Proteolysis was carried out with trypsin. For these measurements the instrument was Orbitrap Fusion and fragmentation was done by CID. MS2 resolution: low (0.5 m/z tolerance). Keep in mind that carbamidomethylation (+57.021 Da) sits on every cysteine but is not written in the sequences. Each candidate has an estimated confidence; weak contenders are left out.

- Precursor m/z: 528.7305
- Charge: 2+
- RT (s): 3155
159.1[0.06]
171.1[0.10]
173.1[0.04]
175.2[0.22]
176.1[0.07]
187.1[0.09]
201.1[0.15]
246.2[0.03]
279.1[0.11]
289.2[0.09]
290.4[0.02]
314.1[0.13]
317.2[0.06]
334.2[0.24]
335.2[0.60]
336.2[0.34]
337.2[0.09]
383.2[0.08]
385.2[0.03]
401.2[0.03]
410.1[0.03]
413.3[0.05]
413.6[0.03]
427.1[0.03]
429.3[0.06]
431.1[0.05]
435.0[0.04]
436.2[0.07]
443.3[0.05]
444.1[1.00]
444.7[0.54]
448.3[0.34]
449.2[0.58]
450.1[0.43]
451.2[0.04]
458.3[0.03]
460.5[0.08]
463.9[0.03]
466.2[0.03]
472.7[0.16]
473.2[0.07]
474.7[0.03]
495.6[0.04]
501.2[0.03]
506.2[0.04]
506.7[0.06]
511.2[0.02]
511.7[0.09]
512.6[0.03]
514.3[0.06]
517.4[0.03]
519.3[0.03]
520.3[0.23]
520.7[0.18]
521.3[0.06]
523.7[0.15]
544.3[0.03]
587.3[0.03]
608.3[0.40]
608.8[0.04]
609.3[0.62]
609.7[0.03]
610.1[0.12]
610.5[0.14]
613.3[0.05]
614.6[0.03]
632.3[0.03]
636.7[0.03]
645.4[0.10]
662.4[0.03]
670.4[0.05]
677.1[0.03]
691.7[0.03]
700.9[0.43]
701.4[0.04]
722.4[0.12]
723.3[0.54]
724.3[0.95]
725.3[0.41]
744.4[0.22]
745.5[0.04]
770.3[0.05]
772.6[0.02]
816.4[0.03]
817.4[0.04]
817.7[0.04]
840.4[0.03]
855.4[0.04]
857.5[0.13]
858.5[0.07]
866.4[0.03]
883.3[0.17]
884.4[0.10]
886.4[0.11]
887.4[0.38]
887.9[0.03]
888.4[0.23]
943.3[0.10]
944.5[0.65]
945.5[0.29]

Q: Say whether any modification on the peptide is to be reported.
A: None.

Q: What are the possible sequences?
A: LGYDCICR - 0.99

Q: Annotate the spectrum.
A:
171.1 b(2)
175.2 y(1)
334.2 b(3)
335.2 y(2)
444.1 y(6)^2+
448.3 y(3)
449.2 b(4)
608.3 y(4)
609.3 b(5)
722.4 b(6)
723.3 y(5)
886.4 y(6)
943.3 y(7)

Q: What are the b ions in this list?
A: b2, b3, b4, b5 and b6.